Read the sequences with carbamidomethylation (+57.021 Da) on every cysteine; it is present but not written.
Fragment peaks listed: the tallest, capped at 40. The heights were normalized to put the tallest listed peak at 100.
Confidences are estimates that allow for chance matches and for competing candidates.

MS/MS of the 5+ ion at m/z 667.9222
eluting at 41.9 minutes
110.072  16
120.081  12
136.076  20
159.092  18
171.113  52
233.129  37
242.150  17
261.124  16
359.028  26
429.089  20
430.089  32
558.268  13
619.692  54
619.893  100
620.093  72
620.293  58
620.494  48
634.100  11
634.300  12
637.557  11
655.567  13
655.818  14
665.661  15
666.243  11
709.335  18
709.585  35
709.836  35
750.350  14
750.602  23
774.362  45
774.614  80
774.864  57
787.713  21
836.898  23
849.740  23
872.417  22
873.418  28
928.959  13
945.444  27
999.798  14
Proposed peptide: LGAPYSEAWGYFHLAPGRPGHPSGHWATCR, 0.90
Mods: only the fixed ones
Theoretical neutral mass: 3334.5632 Da
Precursor mass error: +3.4 ppm
Backbone bonds with an ion: 10 of 29
Taxon: Homo sapiens
Measured neutral mass: 3334.575 Da
Annotation: {"619.893": "y27^5 isotope", "620.093": "y27^5 2nd isotope", "620.293": "y27^5 3rd isotope", "619.692": "y27^5", "171.113": "b2+", "873.418": "y23+++", "945.444": "y25+++", "836.898": "y15++", "849.740": "y22+++", "872.417": "y16++", "787.713": "y21+++", "136.076": "Y immonium", "159.092": "W immonium", "242.150": "b3+", "110.072": "H immonium", "999.798": "y26+++", "928.959": "y17++", "558.268": "y15+++", "120.081": "F immonium"}

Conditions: The origin of the sample is Homo sapiens. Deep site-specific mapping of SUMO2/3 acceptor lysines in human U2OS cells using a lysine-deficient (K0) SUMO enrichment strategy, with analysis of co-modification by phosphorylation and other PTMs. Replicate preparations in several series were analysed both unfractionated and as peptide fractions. Sample conditions: strain: U2OS; material: cells; method: Q Exactive HF; fraction: F6. The sample was digested using trypsin. Dissociation method: HCD.